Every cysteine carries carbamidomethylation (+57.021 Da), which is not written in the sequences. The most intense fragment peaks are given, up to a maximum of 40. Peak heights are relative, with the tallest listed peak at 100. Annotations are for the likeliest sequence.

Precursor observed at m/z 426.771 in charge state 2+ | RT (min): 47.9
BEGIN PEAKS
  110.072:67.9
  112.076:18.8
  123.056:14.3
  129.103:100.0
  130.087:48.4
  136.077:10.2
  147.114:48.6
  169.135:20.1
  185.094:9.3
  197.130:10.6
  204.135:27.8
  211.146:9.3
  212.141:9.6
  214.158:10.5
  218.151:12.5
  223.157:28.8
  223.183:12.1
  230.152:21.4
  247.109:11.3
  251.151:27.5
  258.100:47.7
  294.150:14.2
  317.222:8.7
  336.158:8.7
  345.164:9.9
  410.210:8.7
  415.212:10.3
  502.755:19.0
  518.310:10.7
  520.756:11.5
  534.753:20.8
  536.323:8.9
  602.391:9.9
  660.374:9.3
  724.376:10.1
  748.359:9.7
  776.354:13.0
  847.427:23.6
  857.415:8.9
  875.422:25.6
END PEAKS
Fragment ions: 147.11 = y_1 +K | 204.14 = y_2 +G | 317.22 = y_3 +I | 602.39 = y_6 +LAT | 251.15 = b_2 +HL | 536.32 = b_5 +LAT | 129.10 = y_1-H2O | 130.09 = y_1-NH3 | 518.31 = b_5-H2O | 223.16 = a_2 | 110.07 = Imm-H
Best hit: HLLATIGK
Confidence: confident, 99%
Modified residues: none
Molecular formula: C39H69N11O10
Calculated mass: 851.5229 Da
Backbone bonds with an ion: 4 of 7
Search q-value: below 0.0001
Source protein: Gem-associated protein 5 (A0A8R2DLY2)
Location: 381-388
Species: Bombyx mori
Order not fixed by the main ion series: H1-L2, L3-T5

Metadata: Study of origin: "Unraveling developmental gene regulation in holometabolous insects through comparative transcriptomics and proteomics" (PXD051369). Material from Bombyx mori was analysed. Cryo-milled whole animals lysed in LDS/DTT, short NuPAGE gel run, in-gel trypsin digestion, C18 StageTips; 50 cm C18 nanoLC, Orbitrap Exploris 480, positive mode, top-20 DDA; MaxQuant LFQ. Conditions of this sample: material: whole animal; time: egg, freshly laid (white); stage: egg. The digesting enzyme was trypsin. Precursors were fragmented using HCD; instrument: Orbitrap Exploris 480.